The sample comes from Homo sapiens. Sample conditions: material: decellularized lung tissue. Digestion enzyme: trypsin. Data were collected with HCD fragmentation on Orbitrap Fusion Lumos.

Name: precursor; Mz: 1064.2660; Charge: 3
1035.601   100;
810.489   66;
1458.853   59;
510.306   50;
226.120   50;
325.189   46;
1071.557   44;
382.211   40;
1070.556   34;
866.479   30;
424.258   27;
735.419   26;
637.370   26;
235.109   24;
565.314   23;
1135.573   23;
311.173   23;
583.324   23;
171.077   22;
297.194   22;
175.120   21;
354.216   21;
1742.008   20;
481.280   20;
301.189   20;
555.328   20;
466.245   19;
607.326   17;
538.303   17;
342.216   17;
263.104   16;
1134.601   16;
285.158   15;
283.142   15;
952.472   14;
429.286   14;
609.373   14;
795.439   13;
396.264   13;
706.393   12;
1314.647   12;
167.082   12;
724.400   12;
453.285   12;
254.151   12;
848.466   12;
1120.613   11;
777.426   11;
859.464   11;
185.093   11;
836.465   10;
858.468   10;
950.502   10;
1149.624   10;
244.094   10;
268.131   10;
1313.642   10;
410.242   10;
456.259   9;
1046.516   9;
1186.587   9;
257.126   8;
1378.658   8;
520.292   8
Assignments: y3 +PGK at 301.19, y4 +K at 429.29, y9 at 810.49, y11 +PQ at 1035.60, y16 at 1458.85, y19 +PSV at 1742.01, b4 at 257.13, b8 at 583.32, b11 +PGV at 836.47, b15 at 1120.61, b7-H2O at 466.25, b8-H2O at 565.31, a8 at 555.33, int PGA at 226.12, int GVP at 254.15, int QPG at 283.14, int GLGG at 285.16, int GGVP at 311.17, int VPQ at 325.19, int PGAGV at 382.21, int VVPQ at 424.26, int PGVGGL at 481.28, int PGAGVK at 510.31
Assignment: AGAGLGGVPGVGGLGVSAAPSVPGAVVPQPGAGVKPGK picked at isotope +1
Match probability: 0.90
Competing matches: none close
Calculated mass: 3188.7670 Da
Source protein: Isoform 5 of Elastin (ELN, P15502-5)
Precursor neutral mass: 3189.776 Da (M+1 peak)
Order taken from the database: A1-G4, L5-V8, P9-V11, G12-G15, V16-A19, P20-V22, P23-V27, P28-Q29, P30-V34, P36-K38